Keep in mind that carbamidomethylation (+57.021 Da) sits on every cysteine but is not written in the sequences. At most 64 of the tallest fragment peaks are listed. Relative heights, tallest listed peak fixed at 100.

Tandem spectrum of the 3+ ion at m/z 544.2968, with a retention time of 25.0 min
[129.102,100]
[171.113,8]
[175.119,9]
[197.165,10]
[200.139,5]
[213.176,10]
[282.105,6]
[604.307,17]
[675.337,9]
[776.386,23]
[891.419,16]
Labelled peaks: y1 (175.12); y6 (604.31); y7 (675.34); y8 (776.39); y9 (891.42)
Peptide: KIVAEAKDTASAEAAR
Probability: 0.90
Runners-up: nothing close
Monoisotopic mass: 1629.8686 Da
Precursor mass error: -0.0 ppm
Backbone bonds with an ion: 5 of 15
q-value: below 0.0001
Measured neutral mass: 1629.869 Da

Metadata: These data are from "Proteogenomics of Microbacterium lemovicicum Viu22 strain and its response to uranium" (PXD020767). The sample under study is from Microbacterium sp. LEw-1055. Sample details: strain: Viu22. Protein cleavage by trypsin. Tandem mass spectra were obtained on Q Exactive HF.